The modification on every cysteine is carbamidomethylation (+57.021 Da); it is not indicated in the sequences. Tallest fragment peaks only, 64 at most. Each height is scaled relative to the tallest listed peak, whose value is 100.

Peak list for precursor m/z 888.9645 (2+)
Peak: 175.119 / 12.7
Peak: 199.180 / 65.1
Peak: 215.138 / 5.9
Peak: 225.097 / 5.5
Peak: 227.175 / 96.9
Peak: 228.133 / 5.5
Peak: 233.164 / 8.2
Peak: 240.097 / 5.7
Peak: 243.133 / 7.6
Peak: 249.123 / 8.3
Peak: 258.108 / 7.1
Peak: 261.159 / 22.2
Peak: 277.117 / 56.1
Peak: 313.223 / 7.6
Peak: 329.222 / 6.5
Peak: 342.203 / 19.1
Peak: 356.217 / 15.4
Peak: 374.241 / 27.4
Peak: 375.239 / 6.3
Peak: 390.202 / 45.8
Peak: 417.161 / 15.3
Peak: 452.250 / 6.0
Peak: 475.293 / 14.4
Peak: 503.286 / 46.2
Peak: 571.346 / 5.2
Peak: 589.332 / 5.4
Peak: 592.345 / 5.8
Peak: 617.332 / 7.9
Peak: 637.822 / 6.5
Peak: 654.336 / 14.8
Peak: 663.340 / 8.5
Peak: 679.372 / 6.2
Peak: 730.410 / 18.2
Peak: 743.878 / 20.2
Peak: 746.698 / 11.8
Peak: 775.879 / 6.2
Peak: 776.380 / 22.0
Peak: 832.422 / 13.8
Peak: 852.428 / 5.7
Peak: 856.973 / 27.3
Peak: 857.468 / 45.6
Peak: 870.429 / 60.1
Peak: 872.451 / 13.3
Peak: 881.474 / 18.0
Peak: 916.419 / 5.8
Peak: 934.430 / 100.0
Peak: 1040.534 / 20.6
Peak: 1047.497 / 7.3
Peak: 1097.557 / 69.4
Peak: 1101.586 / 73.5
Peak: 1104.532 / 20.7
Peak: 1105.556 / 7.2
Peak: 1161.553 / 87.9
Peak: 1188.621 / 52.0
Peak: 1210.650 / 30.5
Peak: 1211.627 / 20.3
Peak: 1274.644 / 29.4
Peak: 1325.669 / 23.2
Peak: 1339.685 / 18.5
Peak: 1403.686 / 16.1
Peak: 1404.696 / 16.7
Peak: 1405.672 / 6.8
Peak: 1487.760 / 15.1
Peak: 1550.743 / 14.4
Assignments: {"934.430": "y7", "1047.497": "y8", "1104.532": "y9", "1161.553": "y10", "1274.644": "y11", "637.822": "y11++", "1403.686": "y12", "1550.743": "y13", "775.879": "y13++", "832.422": "y14++", "227.175": "b2", "374.241": "b3", "503.286": "b4", "730.410": "b7", "870.429": "y7-CH4SO", "916.419": "y7-H2O", "1040.534": "y9-CH4SO", "1097.557": "y10-CH4SO", "1339.685": "y12-CH4SO", "743.878": "y13-CH4SO++", "199.180": "a2", "475.293": "a4", "228.133": "internal LGG", "390.202": "internal LFE", "1404.696": "y12 M+1"}
Interpretation: LLFELGGIPEREM(ox)EK
Posterior probability: 0.99
Next best: none
Modified residues: oxidation on M13
Calculated mass: 1775.9128 Da
Mass error: +0.9 ppm
Intensity explained: 56%
Bond coverage: 8 of 14
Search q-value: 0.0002
Residues whose order the peaks leave open: P9-K15

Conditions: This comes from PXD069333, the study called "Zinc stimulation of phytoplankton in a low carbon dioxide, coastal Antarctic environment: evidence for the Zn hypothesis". Experimental condition: organism: marine phytoplankton community (marine metagenome); material: seawater particulate biomass on GFF filter; setting: coastal Antarctic surface ocean, shipboard incubation. Enzyme used for proteolysis: trypsin. Acquisition instrument: Orbitrap Fusion.